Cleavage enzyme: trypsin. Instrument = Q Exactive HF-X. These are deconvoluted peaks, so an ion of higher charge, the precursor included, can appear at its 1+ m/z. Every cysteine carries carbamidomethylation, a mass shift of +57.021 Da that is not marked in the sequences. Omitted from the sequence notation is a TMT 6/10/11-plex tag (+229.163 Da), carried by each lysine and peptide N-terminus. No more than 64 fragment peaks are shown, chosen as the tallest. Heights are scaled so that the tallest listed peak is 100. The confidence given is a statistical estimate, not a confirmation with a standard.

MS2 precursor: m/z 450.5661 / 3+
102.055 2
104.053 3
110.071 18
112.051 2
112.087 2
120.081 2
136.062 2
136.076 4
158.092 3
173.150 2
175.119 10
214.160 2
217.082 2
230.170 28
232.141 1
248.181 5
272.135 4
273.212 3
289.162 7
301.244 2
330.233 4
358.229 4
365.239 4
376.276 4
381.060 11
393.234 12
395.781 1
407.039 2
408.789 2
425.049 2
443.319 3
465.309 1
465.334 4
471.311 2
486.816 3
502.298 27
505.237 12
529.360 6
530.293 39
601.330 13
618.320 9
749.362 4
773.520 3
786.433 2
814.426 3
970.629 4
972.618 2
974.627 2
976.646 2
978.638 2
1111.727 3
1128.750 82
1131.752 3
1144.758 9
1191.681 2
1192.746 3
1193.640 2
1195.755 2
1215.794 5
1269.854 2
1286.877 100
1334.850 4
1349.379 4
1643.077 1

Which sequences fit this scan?
1. YHAMISENR	secure

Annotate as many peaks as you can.
102.055 (immonium E), 104.053 (immonium M), 110.071 (immonium H), 112.087 (immonium R-NH3), 136.076 (immonium Y), 158.092 (y1-NH3), 175.119 (y1), 230.170 (intact tag), 272.135 (y2-NH3), 289.162 (y2), 365.239 (a1), 393.234 (b1), 502.298 (a2), 505.237 (y4), 530.293 (b2), 601.330 (b3), 618.320 (y5), 749.362 (y6)